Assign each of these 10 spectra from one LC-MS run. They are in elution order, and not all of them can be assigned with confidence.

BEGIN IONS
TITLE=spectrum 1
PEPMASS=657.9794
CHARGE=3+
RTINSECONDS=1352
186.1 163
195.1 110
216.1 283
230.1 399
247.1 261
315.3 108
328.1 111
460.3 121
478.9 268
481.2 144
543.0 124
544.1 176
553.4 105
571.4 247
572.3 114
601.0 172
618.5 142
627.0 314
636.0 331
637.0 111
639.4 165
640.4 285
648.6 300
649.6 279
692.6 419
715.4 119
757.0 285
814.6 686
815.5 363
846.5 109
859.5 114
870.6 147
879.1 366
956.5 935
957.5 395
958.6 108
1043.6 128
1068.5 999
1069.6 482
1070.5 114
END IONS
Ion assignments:
mz,ion
956.5,y10+
814.6,y16++
692.6,y14++
957.5,y10+ 13C
879.1,y17++
636.0,y13++
757.0,y15++ or b15++
216.1,b2+
478.9,y10++
571.4,y12++
601.0,b11++
618.5,y6+ or y18-H2O+++
543.0,y11++
460.3,y4+
715.4,y7+
859.5,y9+
328.1,b3-NH3+
195.1,y3++
Putative peptide: TNEN[+0.9840]EIEGKPSGPASAQNK
ID confidence: probable
Chemical formula: C80H130N24O34
Monoisotopic mass: 1970.9181 Da

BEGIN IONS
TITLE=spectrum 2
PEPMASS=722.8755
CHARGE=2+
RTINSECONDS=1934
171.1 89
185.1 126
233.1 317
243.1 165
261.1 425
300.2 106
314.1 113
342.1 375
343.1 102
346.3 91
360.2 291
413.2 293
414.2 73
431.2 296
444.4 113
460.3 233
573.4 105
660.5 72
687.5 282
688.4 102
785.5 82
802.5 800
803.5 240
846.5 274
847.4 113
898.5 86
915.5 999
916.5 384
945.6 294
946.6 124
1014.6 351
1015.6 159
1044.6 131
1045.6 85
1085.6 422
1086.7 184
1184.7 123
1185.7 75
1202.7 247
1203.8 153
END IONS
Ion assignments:
mz,ion
915.5,y8+
802.5,y7+
261.1,b2+
1085.6,y10+
916.5,y8+ 13C
342.1,b3-H2O+
1014.6,y9+
233.1,a2+
431.2,b4+
413.2,b4-H2O+
360.2,b3+
803.5,y7+ 13C
460.3,y4+
1086.7,y10+ 13C
243.1,b2-H2O+
1015.6,y9+ 13C
1184.7,y11+
573.4,y5+
688.4,y6+
346.3,y3+
898.5,y8-NH3+
785.5,y7-NH3+
1185.7,y11+ 13C
Putative peptide: EMVAVLNN[+0.9840]INAQK
ID confidence: possible
Competing matches: EMVAVLN[+0.9840]NINAQK (possible)

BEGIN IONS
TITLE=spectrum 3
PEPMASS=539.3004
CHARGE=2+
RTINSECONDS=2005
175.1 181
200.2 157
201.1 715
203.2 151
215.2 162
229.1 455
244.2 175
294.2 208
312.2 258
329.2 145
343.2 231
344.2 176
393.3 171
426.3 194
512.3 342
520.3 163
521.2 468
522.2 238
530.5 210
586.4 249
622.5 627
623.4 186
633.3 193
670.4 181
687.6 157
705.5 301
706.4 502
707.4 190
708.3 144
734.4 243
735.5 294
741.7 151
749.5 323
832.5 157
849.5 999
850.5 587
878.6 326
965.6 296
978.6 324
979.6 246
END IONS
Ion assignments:
mz,ion
849.5,y7+
201.1,a2+
622.5,y5+
850.5,y7+ 13C
521.2,y4+
229.1,b2+
978.6,y8+
735.5,y6+
979.6,y8+ 13C
343.2,b3+
530.5,precursor-H2O++
294.2,y2+
623.4,y5+ 13C
393.3,y3+
832.5,y7-NH3+
Putative peptide: VENITQVFK
ID confidence: confident
Chemical formula: C49H80N12O15
Monoisotopic mass: 1076.5866 Da

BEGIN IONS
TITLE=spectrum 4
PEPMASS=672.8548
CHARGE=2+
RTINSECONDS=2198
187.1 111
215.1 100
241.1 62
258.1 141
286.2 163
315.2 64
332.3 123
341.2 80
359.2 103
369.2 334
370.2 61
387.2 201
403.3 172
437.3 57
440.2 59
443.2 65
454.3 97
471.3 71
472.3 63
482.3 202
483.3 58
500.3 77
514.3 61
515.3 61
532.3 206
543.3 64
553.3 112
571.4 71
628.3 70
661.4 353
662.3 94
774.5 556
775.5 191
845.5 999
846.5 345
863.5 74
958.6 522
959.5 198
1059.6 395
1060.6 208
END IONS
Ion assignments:
mz,ion
845.5,y8+
774.5,y7+
958.6,y9+
1059.6,y10+
661.4,y6+
846.5,y8+ 13C
369.2,b4-H2O+
1060.6,y10+ 13C
532.3,y5+
482.3,b5-H2O+
387.2,b4+
959.5,y9+ 13C
775.5,y7+ 13C
403.3,y4+
286.2,b3+
258.1,a3+
332.3,y3+
553.3,b6-H2O+
359.2,a4+
662.3,y6+ 13C
500.3,b5+
571.4,b6+
315.2,y3-NH3+
543.3,a6+
515.3,y5-NH3+
514.3,y5-H2O+
Putative peptide: N[+0.9840]GLTLALEEANAK
ID confidence: probable
Chemical formula: C57H97N15O22
Monoisotopic mass: 1343.6933 Da

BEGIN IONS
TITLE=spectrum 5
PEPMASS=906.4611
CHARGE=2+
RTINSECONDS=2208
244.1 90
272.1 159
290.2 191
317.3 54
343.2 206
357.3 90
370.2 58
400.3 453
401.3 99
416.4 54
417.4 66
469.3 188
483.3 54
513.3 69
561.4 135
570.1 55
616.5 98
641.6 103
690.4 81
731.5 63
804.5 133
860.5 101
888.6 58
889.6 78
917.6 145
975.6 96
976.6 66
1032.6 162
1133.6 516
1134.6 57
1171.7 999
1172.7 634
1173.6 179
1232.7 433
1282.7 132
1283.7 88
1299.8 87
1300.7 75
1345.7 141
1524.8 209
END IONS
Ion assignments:
mz,ion
1171.7,y11+
1172.7,y11+ 13C
400.3,b4+
343.2,b3+
272.1,b2+
1282.7,y12-NH3+
641.6,y12-H2O++ or b6+
860.5,y8+
401.3,b4+ 13C
616.5,y6+
975.6,y9+
244.1,a2+
1283.7,y12-NH3+ 13C
1299.8,y12+
1300.7,y12+ 13C
513.3,b5+
976.6,y9+ 13C
731.5,y7+
317.3,y3+
416.4,y4+
Putative peptide: [+43.0058]-IDAGLQPVDEDTVVAAR
ID confidence: probable
Chemical formula: C76H126N22O29
Monoisotopic mass: 1810.9061 Da

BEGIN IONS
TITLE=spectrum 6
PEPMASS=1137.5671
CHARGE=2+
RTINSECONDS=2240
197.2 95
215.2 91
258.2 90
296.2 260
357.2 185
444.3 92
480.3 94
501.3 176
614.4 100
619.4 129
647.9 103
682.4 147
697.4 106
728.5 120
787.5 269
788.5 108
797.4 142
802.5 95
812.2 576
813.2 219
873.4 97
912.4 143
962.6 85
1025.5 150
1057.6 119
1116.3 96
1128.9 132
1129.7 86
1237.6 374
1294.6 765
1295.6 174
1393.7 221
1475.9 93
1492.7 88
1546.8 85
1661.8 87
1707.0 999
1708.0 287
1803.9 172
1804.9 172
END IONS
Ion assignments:
mz,ion
501.3,y5+
1025.5,b10-NH3+
1128.9,precursor-H2O++
728.5,y7+ or b6+
614.4,y6+
1475.9,y14+
444.3,y4+
215.2,a2+
258.2,y2-H2O+
1661.8,y16+
1546.8,y15+ or b14+
Putative peptide: [+43.0058]-AKEQLDAGADYLDLNIGPAEK
ID confidence: unlikely

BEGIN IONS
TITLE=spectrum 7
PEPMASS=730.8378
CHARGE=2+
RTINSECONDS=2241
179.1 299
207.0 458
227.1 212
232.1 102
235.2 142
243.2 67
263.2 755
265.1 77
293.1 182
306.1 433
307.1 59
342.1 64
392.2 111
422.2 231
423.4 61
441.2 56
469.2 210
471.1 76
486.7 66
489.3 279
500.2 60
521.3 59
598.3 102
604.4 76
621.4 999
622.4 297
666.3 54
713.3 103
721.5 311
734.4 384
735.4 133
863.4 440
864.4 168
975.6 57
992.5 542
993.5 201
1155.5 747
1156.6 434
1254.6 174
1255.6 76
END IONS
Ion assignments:
mz,ion
621.4,y5+
1155.5,y9+
992.5,y8+
207.0,b1+
863.4,y7+
1156.6,y9+ 13C
306.1,b2+
734.4,y6+
721.5,precursor-H2O++
179.1,a1+
622.4,y5+ 13C
469.2,b3+
993.5,y8+ 13C
1254.6,y10+
864.4,y7+ 13C
735.4,y6+ 13C
598.3,b4+
232.1,y2+
604.4,y5-NH3+
1255.6,y10+ 13C
441.2,a3+
Putative peptide: [+43.0058]-YVYEELPYEGR
ID confidence: probable
Chemical formula: C67H93N15O22
Monoisotopic mass: 1459.6620 Da

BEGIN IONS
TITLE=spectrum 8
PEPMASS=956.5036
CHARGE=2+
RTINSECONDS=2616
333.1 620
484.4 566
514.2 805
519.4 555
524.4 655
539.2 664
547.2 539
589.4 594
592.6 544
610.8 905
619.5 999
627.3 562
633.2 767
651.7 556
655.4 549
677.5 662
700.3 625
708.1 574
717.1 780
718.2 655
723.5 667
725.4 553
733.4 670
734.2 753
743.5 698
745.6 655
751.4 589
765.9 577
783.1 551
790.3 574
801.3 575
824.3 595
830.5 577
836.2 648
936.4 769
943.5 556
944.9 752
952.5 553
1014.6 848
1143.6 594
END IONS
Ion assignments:
mz,ion
1014.6,y10+
734.2,y14++
1143.6,y11+
589.4,y6+
751.4,b8-H2O+
830.5,y8+
943.5,y9+
Putative peptide: VSGDSPIIEALIQAAQN[+0.9840]GK
ID confidence: likely

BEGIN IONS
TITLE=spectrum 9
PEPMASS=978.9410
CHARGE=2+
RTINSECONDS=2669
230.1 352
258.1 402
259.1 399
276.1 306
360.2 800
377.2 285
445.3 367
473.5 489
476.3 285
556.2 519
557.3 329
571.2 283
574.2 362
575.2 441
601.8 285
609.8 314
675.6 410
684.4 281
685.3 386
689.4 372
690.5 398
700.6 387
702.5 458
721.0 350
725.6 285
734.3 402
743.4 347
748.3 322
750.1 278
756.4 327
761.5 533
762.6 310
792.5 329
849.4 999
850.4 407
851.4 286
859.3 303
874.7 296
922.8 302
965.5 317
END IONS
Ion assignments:
mz,ion
849.4,y7+
761.5,b8+
575.2,b6+
850.4,y7+ 13C
762.6,b8+ 13C
276.1,y2+
377.2,y3+
476.3,b5+
Putative peptide: SAN[+0.9840]DSVGEFSIPDFLTQE
ID confidence: likely

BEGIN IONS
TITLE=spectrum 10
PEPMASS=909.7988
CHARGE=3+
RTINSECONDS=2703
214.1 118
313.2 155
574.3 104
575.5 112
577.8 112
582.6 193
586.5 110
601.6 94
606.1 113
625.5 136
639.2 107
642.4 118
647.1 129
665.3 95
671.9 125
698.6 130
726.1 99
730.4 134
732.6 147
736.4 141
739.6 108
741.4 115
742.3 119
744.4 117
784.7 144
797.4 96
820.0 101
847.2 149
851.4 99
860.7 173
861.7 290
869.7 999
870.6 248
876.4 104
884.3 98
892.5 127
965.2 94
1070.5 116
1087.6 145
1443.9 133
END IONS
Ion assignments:
mz,ion
313.2,b3+
1087.6,y10+
784.7,y16-H2O++
730.4,y7+
1443.9,y14+
214.1,b2+
1070.5,y22++ or y10-NH3+
574.3,y5+
965.2,y20++
Putative peptide: [+43.0058]-IGVFEPLTGANAAGGELEVEGVELANK
ID confidence: unlikely

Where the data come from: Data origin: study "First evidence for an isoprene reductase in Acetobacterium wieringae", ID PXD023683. Sample details: organism: enrichment culture (Acetobacterium wieringae and Comamonas sp.); material: cells; medium: H2/bicarbonate minimal medium; treatment: no isoprene; time: 10 days. The digestion used trypsin. Instrument: Orbitrap Fusion Lumos (fragmentation by HCD). MS2 resolution: low (0.5 m/z tolerance).